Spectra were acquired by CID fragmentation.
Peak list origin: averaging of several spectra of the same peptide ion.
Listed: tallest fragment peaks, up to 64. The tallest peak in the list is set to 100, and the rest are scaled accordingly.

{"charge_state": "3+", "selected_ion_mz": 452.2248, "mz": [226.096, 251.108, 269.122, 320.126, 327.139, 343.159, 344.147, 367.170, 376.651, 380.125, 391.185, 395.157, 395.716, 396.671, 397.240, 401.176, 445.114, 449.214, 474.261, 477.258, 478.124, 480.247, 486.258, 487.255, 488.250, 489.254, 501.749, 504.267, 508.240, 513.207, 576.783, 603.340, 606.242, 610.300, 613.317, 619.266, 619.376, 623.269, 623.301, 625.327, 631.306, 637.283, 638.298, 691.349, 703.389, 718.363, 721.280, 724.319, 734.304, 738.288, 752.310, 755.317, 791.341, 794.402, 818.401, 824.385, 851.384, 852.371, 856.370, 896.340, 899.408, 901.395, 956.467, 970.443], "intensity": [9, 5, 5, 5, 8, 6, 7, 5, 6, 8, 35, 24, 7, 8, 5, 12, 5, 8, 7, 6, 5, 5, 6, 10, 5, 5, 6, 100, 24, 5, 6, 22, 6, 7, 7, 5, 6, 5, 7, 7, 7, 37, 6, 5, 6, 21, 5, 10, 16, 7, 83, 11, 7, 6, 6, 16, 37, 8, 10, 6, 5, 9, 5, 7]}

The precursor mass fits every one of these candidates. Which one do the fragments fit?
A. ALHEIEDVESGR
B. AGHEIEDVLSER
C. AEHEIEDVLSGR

Answer: B (AGHEIEDVLSER).

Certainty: firm
Peaks accounted for:
a4	367.170
b7++	376.651
y3	391.185
b4	395.157
a5	480.247
y4-H2O	486.258
y4-NH3	487.255
y4-NH3 iso1	488.250
y4	504.267
b5	508.240
y5	603.340
b6-H2O	619.266
b6	637.283
y6	718.363
a7	724.319
b7-H2O	734.304
b7	752.310
b8	851.384